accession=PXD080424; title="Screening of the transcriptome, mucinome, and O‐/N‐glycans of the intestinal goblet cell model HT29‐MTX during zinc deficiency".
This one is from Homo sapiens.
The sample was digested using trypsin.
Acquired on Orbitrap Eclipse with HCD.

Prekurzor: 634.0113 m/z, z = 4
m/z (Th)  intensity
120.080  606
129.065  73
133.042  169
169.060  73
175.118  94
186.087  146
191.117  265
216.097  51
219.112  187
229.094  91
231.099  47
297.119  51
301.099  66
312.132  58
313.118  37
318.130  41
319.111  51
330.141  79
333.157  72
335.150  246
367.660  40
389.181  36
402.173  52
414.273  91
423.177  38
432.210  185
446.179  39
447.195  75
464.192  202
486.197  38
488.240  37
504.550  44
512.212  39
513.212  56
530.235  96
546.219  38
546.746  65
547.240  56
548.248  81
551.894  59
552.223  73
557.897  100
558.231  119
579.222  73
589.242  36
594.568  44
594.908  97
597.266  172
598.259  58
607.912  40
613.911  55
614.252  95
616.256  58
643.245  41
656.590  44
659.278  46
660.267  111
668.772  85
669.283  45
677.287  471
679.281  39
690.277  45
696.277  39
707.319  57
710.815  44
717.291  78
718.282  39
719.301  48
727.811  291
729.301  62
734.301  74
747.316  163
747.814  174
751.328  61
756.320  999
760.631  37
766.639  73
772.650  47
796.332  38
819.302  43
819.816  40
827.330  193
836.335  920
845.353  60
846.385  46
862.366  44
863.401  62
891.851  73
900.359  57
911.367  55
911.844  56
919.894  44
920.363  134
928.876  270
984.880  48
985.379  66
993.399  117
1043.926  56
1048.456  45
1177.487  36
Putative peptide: FANNTEGQC[+57.0215]GTC[+57.0215]TNDRKDEC[+57.0215]R (firm, 99%)
Modified residues: carbamidomethylation on C9, carbamidomethylation on C12 and carbamidomethylation on C20
Theoretical neutral mass: 2532.0176 Da
Matched intensity: 77%
Bond coverage: 17 of 20
From protein: Mucin-5AC (MUC5AC, P98088)
Precursor neutral mass: 2532.016 Da
Identified fragments:
mz,ion
175.118,y(1) +R
335.150,y(2) +C[+57.0215]
464.192,y(3) +E
579.222,y(4) +D
707.319,y(5) +K
863.401,y(6) +R
432.210,y(6)++
546.746,y(8)++ +ND
597.266,y(9)++ +T
727.811,y(11)++ +TC[+57.0215]
756.320,y(12)++ +G
504.550,y(12)+++
836.335,y(13)++ +C[+57.0215]
557.897,y(13)+++
900.359,y(14)++ +Q
928.876,y(15)++ +G
993.399,y(16)++ +E
1043.926,y(17)++ +T
696.277,y(17)+++
219.112,b(2) +FA
333.157,b(3) +N
447.195,b(4) +N
548.248,b(5) +T
677.287,b(6) +E
734.301,b(7) +G
862.366,b(8) +Q
446.179,y(3)-H2O
690.277,y(5)-NH3
846.385,y(6)-NH3
668.772,y(10)-NH3++
719.301,y(11)-NH3++
747.316,y(12)-H2O++
747.814,y(12)-NH3++
827.330,y(13)-H2O++
891.851,y(14)-NH3++
920.363,y(15)-NH3++
984.880,y(16)-NH3++
530.235,b(5)-H2O
659.278,b(6)-H2O
660.267,b(6)-NH3
717.291,b(7)-NH3
845.353,b(8)-NH3
191.117,a(2)
186.087,int AN
216.097,int NT
229.094,int NN
231.099,int TE
312.132,int NNT-H2O
330.141,int NNT
120.080,immonium F
133.042,immonium C(cam)
558.231,y(13)+++ isotope
985.379,y(16)-NH3++ isotope